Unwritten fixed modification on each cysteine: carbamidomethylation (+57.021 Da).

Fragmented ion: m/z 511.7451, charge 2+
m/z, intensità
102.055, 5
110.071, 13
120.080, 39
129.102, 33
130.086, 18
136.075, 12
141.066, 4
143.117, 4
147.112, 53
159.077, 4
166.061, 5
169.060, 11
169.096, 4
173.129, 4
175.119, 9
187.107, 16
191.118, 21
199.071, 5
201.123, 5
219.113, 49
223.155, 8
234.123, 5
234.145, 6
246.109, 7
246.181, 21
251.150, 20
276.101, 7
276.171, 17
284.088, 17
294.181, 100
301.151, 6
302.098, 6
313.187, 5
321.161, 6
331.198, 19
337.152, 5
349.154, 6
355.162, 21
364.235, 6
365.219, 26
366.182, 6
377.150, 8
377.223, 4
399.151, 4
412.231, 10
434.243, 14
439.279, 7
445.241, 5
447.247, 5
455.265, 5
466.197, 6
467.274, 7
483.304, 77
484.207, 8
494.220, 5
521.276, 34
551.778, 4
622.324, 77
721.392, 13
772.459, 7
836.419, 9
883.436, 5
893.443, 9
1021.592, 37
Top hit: EGDVTSGMVK
Certainty: 99%
Modified residues: none
Formula: C41H71N11O17S
Calculated mass: 1021.4750 Da
Mass error: +0.6 ppm
Cleavages seen: 9 of 9
Residues whose order the peaks leave open: none
Identified fragments: [(102.06, "a1"), (129.10, "y1-H2O"), (130.09, "y1-NH3"), (147.11, "y1"), (159.08, "a2"), (169.06, "b2-H2O"), (246.11, "internal TSG"), (246.18, "y2"), (276.10, "internal SGM"), (284.09, "b3-H2O"), (302.10, "b3"), (377.15, "internal TSGM"), (377.22, "y3"), (434.24, "y4"), (484.21, "b5-H2O"), (521.28, "y5"), (622.32, "y6"), (721.39, "y7"), (836.42, "y8"), (893.44, "y9")]

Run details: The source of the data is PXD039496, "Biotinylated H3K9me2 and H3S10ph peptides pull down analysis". organism=Mus musculus. Sample details: strain: EGFP-SSC cell line; material: spermatogonial stem cell lysate; time: 48 h differentiation co-culture; extract: biotin-streptavidin peptide pull-down, on-bead digest. Peptides were produced with trypsin as the protease. Instrument for these spectra: Orbitrap Fusion Lumos. Fragments with a clear isotope pattern were recalculated as singly charged ions.